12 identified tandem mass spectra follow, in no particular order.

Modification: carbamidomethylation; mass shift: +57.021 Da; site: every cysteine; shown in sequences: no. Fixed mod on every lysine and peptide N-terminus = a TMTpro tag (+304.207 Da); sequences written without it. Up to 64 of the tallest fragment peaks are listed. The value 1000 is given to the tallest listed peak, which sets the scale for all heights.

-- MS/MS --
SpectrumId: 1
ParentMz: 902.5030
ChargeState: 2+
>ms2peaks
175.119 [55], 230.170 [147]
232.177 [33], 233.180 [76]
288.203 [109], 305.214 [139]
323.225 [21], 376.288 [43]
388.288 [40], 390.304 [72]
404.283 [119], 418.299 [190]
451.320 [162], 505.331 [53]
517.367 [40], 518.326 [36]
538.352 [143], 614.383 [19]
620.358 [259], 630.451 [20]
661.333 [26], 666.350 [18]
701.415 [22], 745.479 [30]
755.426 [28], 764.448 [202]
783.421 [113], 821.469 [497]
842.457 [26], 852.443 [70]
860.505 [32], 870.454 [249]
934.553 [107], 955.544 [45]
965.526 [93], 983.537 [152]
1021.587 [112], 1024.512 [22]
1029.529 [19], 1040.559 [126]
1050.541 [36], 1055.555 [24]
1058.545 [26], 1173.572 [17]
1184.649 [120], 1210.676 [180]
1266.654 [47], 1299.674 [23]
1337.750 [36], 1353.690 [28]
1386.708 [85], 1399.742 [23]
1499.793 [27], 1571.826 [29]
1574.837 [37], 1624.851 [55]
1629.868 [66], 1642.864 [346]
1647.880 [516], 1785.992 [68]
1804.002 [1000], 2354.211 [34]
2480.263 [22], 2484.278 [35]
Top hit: LSDYSIGPESK
Conf.: 0.99
Chemical formula: C68[13C]14H132N14[15N]4O26 | Calculated monoisotopic mass: 1802.9911 Da | Taxon: Python bivittatus
Peak identities: 305.214 [cleaved tag], 390.304 [a(1)], 418.299 [b(1)], 451.320 [y(1)], 505.331 [b(2)], 538.352 [y(2)], 620.358 [b(3)], 755.426 [a(4)], 764.448 [y(4)], 783.421 [b(4)], 821.469 [y(5)], 842.457 [a(5)], 852.443 [b(5)-H2O], 870.454 [b(5)], 934.553 [y(6)], 955.544 [a(6)], 965.526 [b(6)-H2O], 983.537 [b(6)], 1021.587 [y(7)], 1040.559 [b(7)], 1184.649 [y(8)], 1266.654 [b(9)], 1299.674 [y(9)], 1353.690 [b(10)], 1386.708 [y(10)], 1804.002 [precursor]

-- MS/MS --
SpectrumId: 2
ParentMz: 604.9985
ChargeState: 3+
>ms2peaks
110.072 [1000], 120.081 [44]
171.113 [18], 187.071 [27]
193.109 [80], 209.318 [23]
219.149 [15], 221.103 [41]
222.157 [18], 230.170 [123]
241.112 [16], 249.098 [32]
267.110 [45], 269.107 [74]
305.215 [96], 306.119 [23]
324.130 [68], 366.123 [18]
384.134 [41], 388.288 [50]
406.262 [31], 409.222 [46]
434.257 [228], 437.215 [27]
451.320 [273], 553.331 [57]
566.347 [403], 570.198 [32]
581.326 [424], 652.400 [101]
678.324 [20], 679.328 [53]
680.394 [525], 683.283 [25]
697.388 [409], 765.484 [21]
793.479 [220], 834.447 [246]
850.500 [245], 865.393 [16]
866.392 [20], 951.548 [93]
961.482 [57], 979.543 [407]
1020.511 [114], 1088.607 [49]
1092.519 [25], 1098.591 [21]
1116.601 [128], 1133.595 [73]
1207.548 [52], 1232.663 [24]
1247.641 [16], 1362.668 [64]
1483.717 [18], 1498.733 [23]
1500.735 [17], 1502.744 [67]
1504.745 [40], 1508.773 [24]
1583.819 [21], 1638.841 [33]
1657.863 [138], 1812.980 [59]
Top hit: EFVLGEHMDK
Conf.: 0.99
Chemical formula: C69[13C]14H131N15[15N]4O23S | Calculated monoisotopic mass: 1811.9737 Da | Taxon: Python bivittatus
Peak identities: 110.072 [H immonium], 120.081 [F immonium], 171.113 [int LG], 187.071 [int GE], 241.112 [int HM-CO], 249.098 [int EH-H2O], 267.110 [int EH], 269.107 [int HM], 305.215 [cleaved tag], 306.119 [int GEH-H2O], 324.130 [int GEH], 384.134 [int HMD], 406.262 [a(1)], 434.257 [b(1)], 437.215 [int LGEH], 451.320 [y(1)], 553.331 [a(2)], 566.347 [y(2)], 581.326 [b(2)], 652.400 [a(3)], 680.394 [b(3)], 697.388 [y(3)], 765.484 [a(4)], 793.479 [b(4)], 834.447 [y(4)], 850.500 [b(5)], 951.548 [a(6)], 979.543 [b(6)], 1020.511 [y(6)], 1088.607 [a(7)], 1098.591 [b(7)-H2O], 1116.601 [b(7)], 1133.595 [y(7)], 1232.663 [y(8)], 1247.641 [b(8)], 1362.668 [b(9)], 1812.980 [precursor]

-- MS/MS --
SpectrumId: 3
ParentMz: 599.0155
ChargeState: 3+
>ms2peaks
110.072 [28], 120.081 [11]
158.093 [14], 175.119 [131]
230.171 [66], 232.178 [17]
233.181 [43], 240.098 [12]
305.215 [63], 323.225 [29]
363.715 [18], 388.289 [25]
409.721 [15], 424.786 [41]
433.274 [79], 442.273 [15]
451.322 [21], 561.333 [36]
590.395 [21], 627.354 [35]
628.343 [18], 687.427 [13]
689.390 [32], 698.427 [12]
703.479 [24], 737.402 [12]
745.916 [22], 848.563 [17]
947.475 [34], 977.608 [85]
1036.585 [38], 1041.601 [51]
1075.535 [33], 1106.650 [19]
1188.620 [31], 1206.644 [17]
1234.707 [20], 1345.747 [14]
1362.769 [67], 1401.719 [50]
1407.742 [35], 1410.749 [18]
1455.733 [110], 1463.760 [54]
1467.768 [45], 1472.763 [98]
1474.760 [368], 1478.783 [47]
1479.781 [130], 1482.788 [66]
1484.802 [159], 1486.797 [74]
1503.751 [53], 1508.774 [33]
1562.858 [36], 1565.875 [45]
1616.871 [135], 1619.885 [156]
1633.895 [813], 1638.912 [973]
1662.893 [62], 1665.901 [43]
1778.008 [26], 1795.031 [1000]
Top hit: QQQEEQLKR
Conf.: 0.90
Chemical formula: C64[13C]14H133N19[15N]4O24 | Calculated monoisotopic mass: 1794.0245 Da | Taxon: Python bivittatus
Peak identities: 158.093 [y(1)-NH3], 175.119 [y(1)], 305.215 [cleaved tag], 424.786 [y(4)++], 433.274 [b(1)], 561.333 [b(2)], 590.395 [y(2)-NH3], 689.390 [b(3)], 703.479 [y(3)-NH3], 848.563 [y(4)], 947.475 [b(5)], 977.608 [y(5)], 1075.535 [b(6)], 1106.650 [y(6)], 1188.620 [b(7)], 1234.707 [y(7)], 1345.747 [y(8)-NH3], 1362.769 [y(8)], 1795.031 [precursor]

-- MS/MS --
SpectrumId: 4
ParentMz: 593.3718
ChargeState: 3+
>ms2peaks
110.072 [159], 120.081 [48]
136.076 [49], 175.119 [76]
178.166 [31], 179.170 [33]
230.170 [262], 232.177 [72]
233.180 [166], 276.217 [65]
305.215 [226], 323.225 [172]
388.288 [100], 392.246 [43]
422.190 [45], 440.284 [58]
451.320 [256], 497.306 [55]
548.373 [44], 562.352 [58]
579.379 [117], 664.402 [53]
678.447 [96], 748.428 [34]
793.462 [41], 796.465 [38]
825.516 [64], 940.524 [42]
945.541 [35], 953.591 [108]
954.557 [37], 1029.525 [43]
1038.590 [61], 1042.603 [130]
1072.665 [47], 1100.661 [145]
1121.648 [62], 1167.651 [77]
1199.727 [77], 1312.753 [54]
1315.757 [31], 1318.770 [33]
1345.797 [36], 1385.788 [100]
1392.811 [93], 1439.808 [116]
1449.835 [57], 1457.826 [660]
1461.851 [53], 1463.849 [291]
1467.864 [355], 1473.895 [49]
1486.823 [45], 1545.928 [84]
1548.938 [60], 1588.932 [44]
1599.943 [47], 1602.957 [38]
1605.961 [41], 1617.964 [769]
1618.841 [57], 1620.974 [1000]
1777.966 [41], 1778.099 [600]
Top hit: SKEFVQK
Conf.: 0.90
Chemical formula: C63[13C]21H139N13[15N]6O21 | Calculated monoisotopic mass: 1777.0920 Da | Taxon: Python bivittatus
Peak identities: 120.081 [F immonium], 305.215 [cleaved tag], 392.246 [b(1)], 451.320 [y(1)], 562.352 [y(2)-NH3], 579.379 [y(2)], 664.402 [b(6)++], 678.447 [y(3)], 825.516 [y(4)], 953.591 [b(3)], 954.557 [y(5)], 1072.665 [a(4)], 1100.661 [b(4)], 1199.727 [b(5)], 1778.099 [precursor]

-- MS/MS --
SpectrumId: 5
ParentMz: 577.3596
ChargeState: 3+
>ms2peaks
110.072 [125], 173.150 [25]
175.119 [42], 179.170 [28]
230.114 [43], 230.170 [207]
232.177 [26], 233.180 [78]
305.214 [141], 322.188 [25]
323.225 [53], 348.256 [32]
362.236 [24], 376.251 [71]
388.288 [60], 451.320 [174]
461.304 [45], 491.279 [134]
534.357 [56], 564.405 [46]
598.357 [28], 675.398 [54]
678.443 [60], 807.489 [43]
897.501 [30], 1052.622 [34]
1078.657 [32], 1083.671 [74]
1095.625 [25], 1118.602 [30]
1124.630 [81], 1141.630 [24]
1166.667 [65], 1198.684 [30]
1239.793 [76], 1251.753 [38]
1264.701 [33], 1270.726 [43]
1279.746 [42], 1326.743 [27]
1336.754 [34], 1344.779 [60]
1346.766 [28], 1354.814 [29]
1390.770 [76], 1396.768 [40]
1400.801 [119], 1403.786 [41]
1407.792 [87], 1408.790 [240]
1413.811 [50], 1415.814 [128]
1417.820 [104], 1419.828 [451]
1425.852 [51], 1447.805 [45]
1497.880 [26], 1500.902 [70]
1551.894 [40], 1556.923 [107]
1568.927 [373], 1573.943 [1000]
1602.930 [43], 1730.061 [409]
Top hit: ADKENLK
Conf.: 0.90
Chemical formula: C58[13C]21H135N13[15N]6O22 | Calculated monoisotopic mass: 1729.0556 Da | Taxon: Python bivittatus
Peak identities: 305.214 [cleaved tag], 348.256 [a(1)], 376.251 [b(1)], 451.320 [y(1)], 491.279 [b(2)], 564.405 [y(2)], 678.443 [y(3)], 807.489 [y(4)], 1052.622 [b(4)], 1166.667 [b(5)], 1239.793 [y(5)], 1251.753 [a(6)], 1279.746 [b(6)], 1354.814 [y(6)], 1730.061 [precursor]

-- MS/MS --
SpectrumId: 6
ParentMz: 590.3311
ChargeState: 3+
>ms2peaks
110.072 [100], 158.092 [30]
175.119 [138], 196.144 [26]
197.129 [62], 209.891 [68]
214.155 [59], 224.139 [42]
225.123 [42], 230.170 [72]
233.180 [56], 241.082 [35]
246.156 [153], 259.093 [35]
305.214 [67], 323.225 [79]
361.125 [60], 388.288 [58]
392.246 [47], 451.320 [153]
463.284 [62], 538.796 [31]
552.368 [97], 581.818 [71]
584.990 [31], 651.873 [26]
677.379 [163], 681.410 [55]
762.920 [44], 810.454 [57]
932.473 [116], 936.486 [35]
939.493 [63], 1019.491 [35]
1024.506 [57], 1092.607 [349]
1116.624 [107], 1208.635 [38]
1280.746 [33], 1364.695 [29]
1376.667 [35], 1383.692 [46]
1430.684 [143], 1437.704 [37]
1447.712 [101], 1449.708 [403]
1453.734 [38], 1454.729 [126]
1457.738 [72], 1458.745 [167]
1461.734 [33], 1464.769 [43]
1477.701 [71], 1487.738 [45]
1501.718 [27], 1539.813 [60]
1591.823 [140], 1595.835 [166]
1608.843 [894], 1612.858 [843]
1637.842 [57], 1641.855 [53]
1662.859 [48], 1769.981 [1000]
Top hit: SAVDNGKNEAR
Conf.: 0.90
Chemical formula: C61[13C]14H127N19[15N]4O25 | Calculated monoisotopic mass: 1767.9725 Da | Taxon: Python bivittatus
Peak identities: 158.092 [y(1)-NH3], 175.119 [y(1)], 246.156 [y(2)], 305.214 [cleaved tag], 392.246 [b(1)], 463.284 [b(2)], 677.379 [b(4)], 1092.607 [y(7)], 1280.746 [b(7)]

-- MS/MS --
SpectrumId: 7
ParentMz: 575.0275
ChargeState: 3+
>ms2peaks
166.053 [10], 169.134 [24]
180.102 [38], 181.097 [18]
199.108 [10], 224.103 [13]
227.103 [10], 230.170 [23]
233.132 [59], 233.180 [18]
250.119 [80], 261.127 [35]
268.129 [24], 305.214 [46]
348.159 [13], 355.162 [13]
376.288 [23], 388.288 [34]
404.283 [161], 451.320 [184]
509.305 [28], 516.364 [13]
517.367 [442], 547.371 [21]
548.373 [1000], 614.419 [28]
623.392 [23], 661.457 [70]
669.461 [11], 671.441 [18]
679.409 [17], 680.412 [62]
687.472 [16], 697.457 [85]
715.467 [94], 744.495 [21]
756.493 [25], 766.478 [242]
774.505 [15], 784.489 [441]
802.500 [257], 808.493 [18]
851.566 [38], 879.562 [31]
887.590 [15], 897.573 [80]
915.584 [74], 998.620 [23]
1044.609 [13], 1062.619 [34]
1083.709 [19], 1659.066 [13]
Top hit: VLPTSLM(+15.99)LPK
Conf.: 0.99
Chemical formula: C67[13C]14H141N13[15N]4O20S | Calculated monoisotopic mass: 1722.0611 Da | Taxon: Python bivittatus
Peak identities: 181.097 [int PT-H2O], 199.108 [int PT], 233.132 [int LM(+15.99)-CO], 261.127 [int LM(+15.99)], 305.214 [cleaved tag], 348.159 [int SLM(+15.99)], 376.288 [a(1)], 404.283 [b(1)], 451.320 [y(1)], 517.367 [b(2)], 548.373 [y(2)], 614.419 [b(3)], 661.457 [y(3)], 687.472 [a(4)], 697.457 [b(4)-H2O], 715.467 [b(4)], 744.495 [y(4)-CH4SO], 774.505 [a(5)], 784.489 [b(5)-H2O], 802.500 [b(5)], 808.493 [y(4)], 887.590 [a(6)], 897.573 [b(6)-H2O], 915.584 [b(6)], 998.620 [b(7)-CH4SO], 1044.609 [b(7)-H2O], 1062.619 [b(7)]

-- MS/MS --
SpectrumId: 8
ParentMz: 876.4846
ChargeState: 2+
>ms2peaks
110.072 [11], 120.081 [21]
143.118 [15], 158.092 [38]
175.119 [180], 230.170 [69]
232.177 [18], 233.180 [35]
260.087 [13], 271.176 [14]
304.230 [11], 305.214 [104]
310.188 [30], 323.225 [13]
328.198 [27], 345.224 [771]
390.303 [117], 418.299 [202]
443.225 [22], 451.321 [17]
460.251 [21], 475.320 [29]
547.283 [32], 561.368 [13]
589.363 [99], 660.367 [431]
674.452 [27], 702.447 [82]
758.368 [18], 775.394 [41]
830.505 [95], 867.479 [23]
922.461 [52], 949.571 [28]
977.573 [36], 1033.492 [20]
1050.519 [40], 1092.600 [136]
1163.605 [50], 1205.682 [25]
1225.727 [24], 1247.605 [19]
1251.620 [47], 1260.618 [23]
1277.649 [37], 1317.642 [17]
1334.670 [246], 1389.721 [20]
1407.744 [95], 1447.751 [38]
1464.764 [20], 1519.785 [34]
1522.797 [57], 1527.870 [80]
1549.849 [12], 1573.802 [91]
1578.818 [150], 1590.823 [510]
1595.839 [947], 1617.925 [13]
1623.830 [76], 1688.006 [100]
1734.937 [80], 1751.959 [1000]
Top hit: IGNLQFDLSDGLR
Conf.: 0.99
Chemical formula: C71[13C]7H127N19[15N]2O24 | Calculated monoisotopic mass: 1750.9538 Da | Taxon: Python bivittatus
Peak identities: 120.081 [F immonium], 158.092 [y(1)-NH3], 175.119 [y(1)], 260.087 [int SDG], 271.176 [y(2)-NH3], 305.214 [cleaved tag], 328.198 [y(3)-NH3], 345.224 [y(3)], 390.303 [a(1)], 418.299 [b(1)], 443.225 [y(4)-NH3], 460.251 [y(4)], 475.320 [b(2)], 547.283 [y(5)], 561.368 [a(3)], 589.363 [b(3)], 660.367 [y(6)], 674.452 [a(4)], 702.447 [b(4)], 758.368 [y(7)-NH3], 775.394 [y(7)], 830.505 [b(5)], 867.479 [precursor-H2O++], 922.461 [y(8)], 977.573 [b(6)], 1033.492 [y(9)-NH3], 1050.519 [y(9)], 1092.600 [b(7)], 1163.605 [y(10)], 1205.682 [b(8)], 1260.618 [y(11)-NH3], 1277.649 [y(11)], 1317.642 [y(12)-NH3], 1334.670 [y(12)], 1389.721 [b(10)-H2O], 1407.744 [b(10)], 1447.751 [b(11)-NH3], 1464.764 [b(11)], 1751.959 [precursor]

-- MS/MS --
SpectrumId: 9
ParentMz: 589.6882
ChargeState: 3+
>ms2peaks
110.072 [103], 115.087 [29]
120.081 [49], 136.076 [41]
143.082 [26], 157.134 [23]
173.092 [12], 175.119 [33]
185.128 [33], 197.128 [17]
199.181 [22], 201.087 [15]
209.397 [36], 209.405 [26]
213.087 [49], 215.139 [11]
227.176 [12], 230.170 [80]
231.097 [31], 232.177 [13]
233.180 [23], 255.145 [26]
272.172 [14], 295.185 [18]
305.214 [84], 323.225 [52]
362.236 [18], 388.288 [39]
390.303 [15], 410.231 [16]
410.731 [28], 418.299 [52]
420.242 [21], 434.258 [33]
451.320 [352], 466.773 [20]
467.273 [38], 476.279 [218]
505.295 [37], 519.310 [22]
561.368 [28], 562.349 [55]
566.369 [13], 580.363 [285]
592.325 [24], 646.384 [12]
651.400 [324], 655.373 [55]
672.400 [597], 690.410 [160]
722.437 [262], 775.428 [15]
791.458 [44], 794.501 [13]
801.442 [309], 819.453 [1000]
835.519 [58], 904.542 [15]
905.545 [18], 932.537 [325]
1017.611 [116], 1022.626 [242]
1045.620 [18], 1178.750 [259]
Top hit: GNITEIIAAEK
Conf.: 0.99
Chemical formula: C66[13C]14H137N15[15N]4O24 | Calculated monoisotopic mass: 1766.0435 Da | Taxon: Python bivittatus
Peak identities: 115.087 [int AA-CO], 143.082 [int AA], 157.134 [int IA-CO], 173.092 [int AE-CO], 185.128 [int IA], 197.128 [int IT-H2O], 199.181 [int II-CO], 201.087 [int AE], 213.087 [int TE-H2O], 215.139 [int IT], 227.176 [int II], 231.097 [int TE], 305.214 [cleaved tag], 362.236 [b(1)], 451.320 [y(1)], 476.279 [b(2)], 561.368 [a(3)], 562.349 [y(2)-H2O], 580.363 [y(2)], 651.400 [y(3)], 672.400 [b(4)-H2O], 690.410 [b(4)], 722.437 [y(4)], 791.458 [a(5)], 801.442 [b(5)-H2O], 819.453 [b(5)], 835.519 [y(5)], 904.542 [a(6)], 932.537 [b(6)], 1045.620 [b(7)]

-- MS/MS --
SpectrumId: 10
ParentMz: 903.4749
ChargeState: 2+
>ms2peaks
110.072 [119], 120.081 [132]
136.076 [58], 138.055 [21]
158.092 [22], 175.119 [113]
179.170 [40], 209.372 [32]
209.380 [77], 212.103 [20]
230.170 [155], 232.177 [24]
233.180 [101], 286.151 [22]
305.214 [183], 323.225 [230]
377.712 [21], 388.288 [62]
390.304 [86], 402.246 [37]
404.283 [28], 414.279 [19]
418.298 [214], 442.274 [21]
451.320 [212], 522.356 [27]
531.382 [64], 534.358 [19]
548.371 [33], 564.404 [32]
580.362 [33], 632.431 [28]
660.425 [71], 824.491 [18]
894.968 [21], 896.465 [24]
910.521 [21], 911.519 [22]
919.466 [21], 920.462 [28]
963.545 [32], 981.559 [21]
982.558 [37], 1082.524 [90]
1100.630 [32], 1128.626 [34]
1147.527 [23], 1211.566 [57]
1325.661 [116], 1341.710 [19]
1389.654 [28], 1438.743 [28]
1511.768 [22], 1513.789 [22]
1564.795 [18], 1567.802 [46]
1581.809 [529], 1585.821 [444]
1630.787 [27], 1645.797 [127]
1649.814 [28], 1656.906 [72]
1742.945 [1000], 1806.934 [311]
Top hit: LLEYSAFM(+15.99)EVQR
Conf.: 0.99
Chemical formula: C75[13C]7H129N17[15N]2O24S | Calculated monoisotopic mass: 1804.9354 Da | Taxon: Python bivittatus
Peak identities: 120.081 [F immonium], 136.076 [Y immonium], 158.092 [y(1)-NH3], 175.119 [y(1)], 286.151 [y(2)-NH3], 305.214 [cleaved tag], 390.304 [a(1)], 402.246 [y(3)], 418.298 [b(1)], 531.382 [b(2)], 632.431 [a(3)], 660.425 [b(3)], 894.968 [precursor-NH3++], 910.521 [b(5)], 911.519 [b(5) iso1], 919.466 [y(8)-CH4SO], 963.545 [b(6)-H2O], 981.559 [b(6)], 1082.524 [y(9)-CH4SO], 1100.630 [a(7)], 1128.626 [b(7)], 1211.566 [y(10)-CH4SO]

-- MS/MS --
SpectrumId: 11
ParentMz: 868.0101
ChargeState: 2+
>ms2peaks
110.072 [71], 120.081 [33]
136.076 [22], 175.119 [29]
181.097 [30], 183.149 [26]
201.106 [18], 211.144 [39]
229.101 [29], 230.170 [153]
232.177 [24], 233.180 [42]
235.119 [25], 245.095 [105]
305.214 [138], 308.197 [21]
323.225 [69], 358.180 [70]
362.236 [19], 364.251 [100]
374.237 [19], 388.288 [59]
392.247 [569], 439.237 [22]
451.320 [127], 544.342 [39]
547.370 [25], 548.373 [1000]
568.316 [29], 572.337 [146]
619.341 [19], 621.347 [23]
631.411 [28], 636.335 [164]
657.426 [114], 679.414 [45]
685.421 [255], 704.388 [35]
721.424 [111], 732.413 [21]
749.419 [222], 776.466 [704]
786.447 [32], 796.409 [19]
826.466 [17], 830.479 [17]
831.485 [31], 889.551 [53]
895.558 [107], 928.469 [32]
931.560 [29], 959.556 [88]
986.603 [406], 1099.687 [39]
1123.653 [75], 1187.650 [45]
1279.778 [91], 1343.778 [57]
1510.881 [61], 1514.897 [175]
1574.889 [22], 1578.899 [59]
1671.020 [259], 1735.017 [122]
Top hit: SPM(+15.99)IPLPMPK
Conf.: 0.99
Chemical formula: C67[13C]14H137N13[15N]4O19S2 | Calculated monoisotopic mass: 1734.0069 Da | Taxon: Python bivittatus
Peak identities: 183.149 [int IP-CO], 201.106 [int PM-CO], 211.144 [int IP], 229.101 [int PM], 245.095 [int PM(+15.99)], 305.214 [cleaved tag], 308.197 [int PLP], 358.180 [int PM(+15.99)I], 364.251 [a(1)], 392.247 [b(1)], 439.237 [int PLPM], 451.320 [y(1)], 548.373 [y(2)], 568.316 [int PM(+15.99)IPL], 572.337 [b(3)-CH4SO], 636.335 [b(3)], 679.414 [y(3)], 685.421 [b(4)-CH4SO], 721.424 [a(4)], 749.419 [b(4)], 776.466 [y(4)], 889.551 [y(5)], 895.558 [b(6)-CH4SO], 931.560 [a(6)], 959.556 [b(6)], 986.603 [y(6)], 1099.687 [y(7)], 1123.653 [b(8)-CH4SO], 1187.650 [b(8)], 1279.778 [y(9)-CH4SO], 1343.778 [y(9)], 1735.017 [precursor]

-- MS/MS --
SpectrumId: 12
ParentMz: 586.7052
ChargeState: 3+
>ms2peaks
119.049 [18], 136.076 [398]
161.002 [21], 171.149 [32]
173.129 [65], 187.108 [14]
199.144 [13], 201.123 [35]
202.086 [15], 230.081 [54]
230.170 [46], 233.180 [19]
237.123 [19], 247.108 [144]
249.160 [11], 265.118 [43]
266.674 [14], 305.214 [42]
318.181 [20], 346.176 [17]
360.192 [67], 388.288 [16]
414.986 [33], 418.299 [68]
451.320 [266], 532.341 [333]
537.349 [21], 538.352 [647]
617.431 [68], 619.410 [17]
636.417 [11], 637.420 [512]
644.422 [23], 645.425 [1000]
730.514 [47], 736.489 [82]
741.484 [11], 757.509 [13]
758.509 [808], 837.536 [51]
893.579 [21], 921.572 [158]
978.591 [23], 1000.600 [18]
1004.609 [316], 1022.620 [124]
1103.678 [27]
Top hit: LNLLYTVVSK
Conf.: 0.99
Chemical formula: C70[13C]14H142N14[15N]4O21 | Calculated monoisotopic mass: 1757.0948 Da | Taxon: Python bivittatus
Peak identities: 136.076 [Y immonium], 171.149 [int VV-CO], 173.129 [int TV-CO], 187.108 [int VS], 199.144 [int VV], 201.123 [int TV], 237.123 [int YT-CO], 247.108 [int YT-H2O], 265.118 [int YT], 305.214 [cleaved tag], 418.299 [b(1)], 451.320 [y(1)], 532.341 [b(2)], 538.352 [y(2)], 617.431 [a(3)], 619.410 [y(3)-H2O], 637.420 [y(3)], 645.425 [b(3)], 730.514 [a(4)], 736.489 [y(4)], 741.484 [b(4)-NH3], 758.509 [b(4)], 837.536 [y(5)], 893.579 [a(5)], 921.572 [b(5)], 1000.600 [y(6)], 1004.609 [b(6)-H2O], 1022.620 [b(6)], 1103.678 [b(7)-H2O]

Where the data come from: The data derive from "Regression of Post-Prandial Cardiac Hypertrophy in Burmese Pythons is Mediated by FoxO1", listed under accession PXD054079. The sample is from Python bivittatus. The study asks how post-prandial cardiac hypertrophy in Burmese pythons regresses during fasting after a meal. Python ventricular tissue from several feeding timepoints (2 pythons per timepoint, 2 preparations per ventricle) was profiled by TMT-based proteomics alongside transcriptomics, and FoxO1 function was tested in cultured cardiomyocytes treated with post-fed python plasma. Ventricle lysed in SDS buffer, reduced/alkylated, SP3 digestion with Lys-C/trypsin, TMTpro 16-plex labelling, high-pH reversed-phase fractionation into 12 fractions, nano C18 LC on Q Exactive HF-X, HCD MS2 data-dependent top-15. Proteolysis: trypsin. Source instrument: Q Exactive HF-X. Fragment m/z values are singly charged equivalents where a charge could be assigned, and as recorded otherwise.